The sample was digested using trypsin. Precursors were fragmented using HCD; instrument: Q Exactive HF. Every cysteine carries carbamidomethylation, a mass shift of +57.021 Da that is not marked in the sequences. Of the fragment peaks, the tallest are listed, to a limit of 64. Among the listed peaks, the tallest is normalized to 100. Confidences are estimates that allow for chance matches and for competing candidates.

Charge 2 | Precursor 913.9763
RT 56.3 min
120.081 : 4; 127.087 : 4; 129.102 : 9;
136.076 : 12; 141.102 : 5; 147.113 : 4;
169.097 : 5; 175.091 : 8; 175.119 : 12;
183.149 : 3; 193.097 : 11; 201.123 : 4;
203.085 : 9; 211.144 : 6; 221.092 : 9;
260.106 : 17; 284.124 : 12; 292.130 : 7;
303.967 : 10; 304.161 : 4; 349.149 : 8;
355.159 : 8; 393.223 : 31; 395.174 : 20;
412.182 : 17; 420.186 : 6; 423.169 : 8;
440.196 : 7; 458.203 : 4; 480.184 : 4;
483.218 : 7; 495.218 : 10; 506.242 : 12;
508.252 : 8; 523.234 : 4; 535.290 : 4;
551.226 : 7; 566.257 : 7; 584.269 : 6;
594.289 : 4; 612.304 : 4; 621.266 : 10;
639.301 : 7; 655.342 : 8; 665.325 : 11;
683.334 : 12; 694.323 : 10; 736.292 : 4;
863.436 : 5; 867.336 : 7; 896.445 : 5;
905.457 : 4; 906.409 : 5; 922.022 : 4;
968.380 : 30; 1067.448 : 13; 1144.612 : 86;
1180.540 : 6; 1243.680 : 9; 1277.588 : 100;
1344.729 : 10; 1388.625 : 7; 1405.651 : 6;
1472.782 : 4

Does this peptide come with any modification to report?
Yes. What should be reported: deamidation on N14.

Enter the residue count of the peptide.
17 residues in total.

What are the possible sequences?
1. APGEQTVPALNLQN(deam)AFR (98%)

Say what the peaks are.
175.119: y1
393.223: y3
508.252: y4
863.436: y7
1144.612: y10
1243.680: y11
1344.729: y12
1472.782: y13
169.097: b2
355.159: b4
483.218: b5
584.269: b6
683.334: b7
566.257: b6-H2O
665.325: b7-H2O
141.102: a2
655.342: a7
905.457: p-NH3^2+
284.124: PGE internal
412.182: PGEQ internal
120.081: imm. F